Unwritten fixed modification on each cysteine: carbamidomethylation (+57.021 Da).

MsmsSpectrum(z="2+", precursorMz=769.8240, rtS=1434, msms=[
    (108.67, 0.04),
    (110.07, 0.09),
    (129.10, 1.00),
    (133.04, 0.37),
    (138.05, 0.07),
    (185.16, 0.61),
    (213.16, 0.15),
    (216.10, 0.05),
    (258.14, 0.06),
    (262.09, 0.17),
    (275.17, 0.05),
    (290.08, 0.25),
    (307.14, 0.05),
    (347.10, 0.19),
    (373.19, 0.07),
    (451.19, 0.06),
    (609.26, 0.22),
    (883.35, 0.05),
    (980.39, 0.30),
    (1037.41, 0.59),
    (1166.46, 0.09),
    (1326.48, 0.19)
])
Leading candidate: VICEGPNCGTSGCK
Match probability: 0.99
Lower-ranked matches: none in contention
PTMs: only the fixed ones
Elemental formula: C59H99N19O23S3
Intensity explained: 92%
Bond coverage: 8 of 13
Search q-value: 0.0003
Protein match: Uncharacterized protein (DPMN_031324, A0A9D4RH80)
Location: 2172-2185
Assigned peaks: y1-H2O at 129.10 | Imm-C(cam) at 133.04 | a2 at 185.16 | b2 at 213.16 | internal CE-CO at 262.09 | internal CE at 290.08 | y2 at 307.14 | internal CEG at 347.10 | b3 at 373.19 | y4 at 451.19 | y6 at 609.26 | y8 at 883.35 | y9 at 980.39 | y10 at 1037.41 | y11 at 1166.46 | y12 at 1326.48

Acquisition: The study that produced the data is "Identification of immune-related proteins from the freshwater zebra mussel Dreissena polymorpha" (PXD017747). Sample from Dreissena polymorpha. Proteolytic enzyme: trypsin. Spectra from Q Exactive HF.